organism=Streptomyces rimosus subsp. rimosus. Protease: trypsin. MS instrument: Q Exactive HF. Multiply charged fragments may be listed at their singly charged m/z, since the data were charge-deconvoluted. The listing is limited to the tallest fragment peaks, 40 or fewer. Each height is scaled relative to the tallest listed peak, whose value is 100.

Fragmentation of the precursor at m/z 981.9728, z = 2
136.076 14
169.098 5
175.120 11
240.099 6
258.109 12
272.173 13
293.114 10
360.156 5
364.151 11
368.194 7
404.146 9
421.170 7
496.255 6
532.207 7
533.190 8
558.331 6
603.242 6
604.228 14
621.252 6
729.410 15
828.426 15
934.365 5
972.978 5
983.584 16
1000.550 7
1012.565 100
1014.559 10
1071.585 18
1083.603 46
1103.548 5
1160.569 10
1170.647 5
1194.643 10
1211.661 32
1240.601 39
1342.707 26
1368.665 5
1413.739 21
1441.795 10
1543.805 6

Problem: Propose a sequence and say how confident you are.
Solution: QEYEAMQAPSVGGVMLPR
Confidence: firm

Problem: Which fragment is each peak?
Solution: 175.120 is y1 +R | 272.173 is y2 +P | 729.410 is y7 | 1012.565 is y10 +PSV | 1083.603 is y11 +A | 1211.661 is y12 +Q | 1342.707 is y13 +M | 1413.739 is y14 +A | 258.109 is b2 +QE | 421.170 is b3 +Y | 621.252 is b5 +EA | 1194.643 is y12-NH3 | 240.099 is b2-H2O | 404.146 is b3-NH3 | 532.207 is b4-H2O | 533.190 is b4-NH3 | 603.242 is b5-H2O | 604.228 is b5-NH3 | 934.365 is b8-NH3 | 972.978 is precursor-H2O(2+) | 169.098 is internal-AP | 293.114 is internal-EY | 364.151 is internal-YEA | 136.076 is imm Y